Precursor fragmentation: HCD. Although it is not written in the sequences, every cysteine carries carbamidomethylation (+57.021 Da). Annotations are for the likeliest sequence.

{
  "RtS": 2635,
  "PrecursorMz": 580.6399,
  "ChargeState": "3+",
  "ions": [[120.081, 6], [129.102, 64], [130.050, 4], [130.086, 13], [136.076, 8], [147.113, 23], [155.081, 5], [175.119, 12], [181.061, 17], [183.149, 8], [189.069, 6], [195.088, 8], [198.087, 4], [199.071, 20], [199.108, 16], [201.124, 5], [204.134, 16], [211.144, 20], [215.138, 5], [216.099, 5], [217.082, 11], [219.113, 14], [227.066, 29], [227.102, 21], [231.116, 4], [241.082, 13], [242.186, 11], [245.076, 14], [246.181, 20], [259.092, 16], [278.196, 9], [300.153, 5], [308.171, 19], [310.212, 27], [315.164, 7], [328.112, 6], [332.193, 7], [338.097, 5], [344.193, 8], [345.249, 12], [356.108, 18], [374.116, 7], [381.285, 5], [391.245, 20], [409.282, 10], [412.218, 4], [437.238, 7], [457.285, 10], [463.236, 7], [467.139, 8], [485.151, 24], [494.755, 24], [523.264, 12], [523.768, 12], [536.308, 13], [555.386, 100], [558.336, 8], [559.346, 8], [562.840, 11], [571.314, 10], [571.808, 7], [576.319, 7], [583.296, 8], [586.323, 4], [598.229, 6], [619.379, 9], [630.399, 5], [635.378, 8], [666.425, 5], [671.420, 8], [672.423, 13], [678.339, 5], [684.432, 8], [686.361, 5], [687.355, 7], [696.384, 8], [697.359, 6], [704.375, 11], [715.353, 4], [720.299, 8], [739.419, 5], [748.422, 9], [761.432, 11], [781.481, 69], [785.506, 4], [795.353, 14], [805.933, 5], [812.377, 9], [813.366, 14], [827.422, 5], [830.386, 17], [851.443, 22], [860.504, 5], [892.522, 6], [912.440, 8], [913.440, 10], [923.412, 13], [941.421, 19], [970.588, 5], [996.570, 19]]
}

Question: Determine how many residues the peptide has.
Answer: The peptide is 15 residues long.

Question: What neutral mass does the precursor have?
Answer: The m/z less the proton mass (1.00728), all multiplied by 3, is 1738.898 Da.

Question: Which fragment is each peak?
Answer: 147.113: y1 +K | 246.181: y2 +V | 345.249: y3 +V | 555.386: y5 +PL | 278.196: y5^2+ | 684.432: y6 +E | 781.481: y7 +P | 391.245: y7^2+ | 996.570: y9 +SQ | 562.840: y10^2+ +K | 619.379: y11^2+ +L | 748.422: y13^2+ +EE | 805.933: y14^2+ +D | 245.076: b2 +ED | 374.116: b3 +E | 129.102: y1-18 | 130.086: y1-17 | 739.419: y13-18^2+ | 227.066: b2-18 | 356.108: b3-18 | 485.151: b4-18 | 598.229: b5-18 | 813.366: b7-18 | 941.421: b8-18 | 217.082: a2 | 310.212: int(PLV) | 344.193: int(KSQ) | 409.282: int(PLVV) | 437.238: int(PEPL) | 536.308: int(PEPLV) | 635.378: int(PEPLVV)

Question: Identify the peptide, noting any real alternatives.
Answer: {"EDEELKSQPEPLVVK": "99%"}

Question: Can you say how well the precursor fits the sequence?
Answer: Calculation gives m/z 580.6402, hence an error of -0.6 ppm.

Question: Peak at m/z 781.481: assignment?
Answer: The ion y7 accounts for m/z 781.481: the last 7 residues (PEPLVVK), charge 1+.

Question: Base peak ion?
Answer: The peak at m/z 555.386 is the ion y5, which here means the last 5 residues (PLVVK), charge 1+.